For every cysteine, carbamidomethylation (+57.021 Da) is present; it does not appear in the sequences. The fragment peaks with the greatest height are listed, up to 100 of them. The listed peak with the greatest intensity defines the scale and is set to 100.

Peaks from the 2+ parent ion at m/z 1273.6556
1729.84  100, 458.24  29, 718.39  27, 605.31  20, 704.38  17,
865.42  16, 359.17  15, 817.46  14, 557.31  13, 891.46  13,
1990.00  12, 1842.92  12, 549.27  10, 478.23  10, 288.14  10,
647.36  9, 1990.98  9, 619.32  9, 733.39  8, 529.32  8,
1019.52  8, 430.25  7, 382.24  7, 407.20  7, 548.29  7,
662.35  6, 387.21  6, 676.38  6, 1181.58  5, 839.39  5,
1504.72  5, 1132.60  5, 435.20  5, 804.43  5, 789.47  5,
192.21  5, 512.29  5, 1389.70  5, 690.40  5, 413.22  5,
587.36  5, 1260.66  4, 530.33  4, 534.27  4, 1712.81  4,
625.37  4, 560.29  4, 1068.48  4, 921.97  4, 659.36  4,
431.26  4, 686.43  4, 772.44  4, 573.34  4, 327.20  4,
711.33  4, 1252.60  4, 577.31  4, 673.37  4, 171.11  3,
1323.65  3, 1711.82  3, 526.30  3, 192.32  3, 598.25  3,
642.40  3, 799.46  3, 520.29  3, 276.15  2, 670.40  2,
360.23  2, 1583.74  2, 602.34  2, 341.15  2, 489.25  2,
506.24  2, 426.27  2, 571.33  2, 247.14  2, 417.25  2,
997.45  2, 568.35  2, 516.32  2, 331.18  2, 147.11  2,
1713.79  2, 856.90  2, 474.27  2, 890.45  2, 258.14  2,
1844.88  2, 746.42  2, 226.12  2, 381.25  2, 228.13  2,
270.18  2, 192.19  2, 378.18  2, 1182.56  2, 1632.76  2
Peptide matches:
1) VAVGMVFLPQDEQLQSAALAAMEK (high)
Mods: none
Molecular formula: C112H184N28O35S2
Calculated mass: 2545.2920 Da
Error: +1.8 ppm
Backbone bonds with an ion: 21 of 23
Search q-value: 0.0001
Fragment matches: 1729.84 y16, 458.24 b5, 704.38 b7, 865.42 y16^2+, 359.17 internal AVGM, 817.46 b8, 557.31 b6, 891.46 y9, 1990.00 y18, 1842.92 y17, 549.27 y5, 478.23 y4, 288.14 internal VGM, 733.39 y7, 529.32 a6, 1019.52 y10, 430.25 a5, 407.20 y3, 662.35 y6, 387.21 internal VGMV, 676.38 a7, 1504.72 y14, 1132.60 y11, 435.20 internal GMVF, 804.43 y8, 789.47 a8, 1389.70 y13, 1260.66 y12, 1712.81 y16-17, 921.97 y17^2+, 327.20 b4, 711.33 internal PQDEQL, 171.11 b2, 1711.82 y16-18, 598.25 internal PQDEQ, 799.46 b8-18, 276.15 y2, 360.23 internal VFL, 341.15 internal PQD, 247.14 internal VF, 147.11 y1, 856.90 y16-17^2+, 258.14 y2-18, 226.12 internal PQ, 228.13 internal AVG, 270.18 b3, 378.18 internal MVF

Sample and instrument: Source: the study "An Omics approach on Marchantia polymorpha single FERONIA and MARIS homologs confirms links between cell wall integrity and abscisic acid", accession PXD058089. The sample under study is from Marchantia polymorpha. The digestion used trypsin. For these measurements the instrument was Q Exactive Plus and fragmentation was done by HCD.